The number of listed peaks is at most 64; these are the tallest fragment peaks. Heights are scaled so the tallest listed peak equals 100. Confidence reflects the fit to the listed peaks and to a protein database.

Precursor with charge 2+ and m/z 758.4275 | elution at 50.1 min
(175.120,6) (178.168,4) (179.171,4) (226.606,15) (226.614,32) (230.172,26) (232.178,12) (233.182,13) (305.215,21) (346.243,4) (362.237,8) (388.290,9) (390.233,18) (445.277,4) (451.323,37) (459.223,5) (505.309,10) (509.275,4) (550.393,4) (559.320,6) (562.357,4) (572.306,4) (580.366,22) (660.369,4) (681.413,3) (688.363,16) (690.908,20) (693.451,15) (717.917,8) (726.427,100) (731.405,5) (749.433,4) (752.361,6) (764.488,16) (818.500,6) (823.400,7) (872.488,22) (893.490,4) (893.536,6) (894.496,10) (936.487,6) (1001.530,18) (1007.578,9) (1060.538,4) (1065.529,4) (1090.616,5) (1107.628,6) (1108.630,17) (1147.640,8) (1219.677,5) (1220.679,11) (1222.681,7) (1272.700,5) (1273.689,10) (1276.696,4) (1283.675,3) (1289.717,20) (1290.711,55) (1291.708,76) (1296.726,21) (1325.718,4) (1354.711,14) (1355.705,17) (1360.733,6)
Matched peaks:
  451.32 y1
  580.37 y2
  693.45 y3
  764.49 y4
  893.54 y5
  1007.58 y6
  362.24 b1
  509.28 b2
  752.36 b4
  823.40 b5
  936.49 b6
  1065.53 b7
  562.36 y2-H2O
  1090.62 y7-CH4SO
  445.28 b2-CH4SO
  559.32 b3-CH4SO
  688.36 b4-CH4SO
  872.49 b6-CH4SO
  1001.53 b7-CH4SO
  726.43 parent-CH4SO(2+)
  305.22 tag ion
Proposed sequence: (tmtpro)-GM(ox)NEALEK(tmtpro) [99%]
Calculated mass: 1514.8260 Da
Precursor mass error: +9.5 ppm
Bonds covered: 7 of 7
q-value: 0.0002
From protein: Neurofilament light polypeptide (Nefl, P08551)
Location: 325-332
Taxon: Mus musculus
Neutral mass: 1514.840 Da
Order not fixed by the main ion series: none

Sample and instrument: Organism: Mus musculus. Experimental condition: run type: fraction series; material: neocortex; fraction: basic pH fraction 64. The protease used was trypsin. Instrument = Orbitrap Exploris 480; fragmentation = HCD.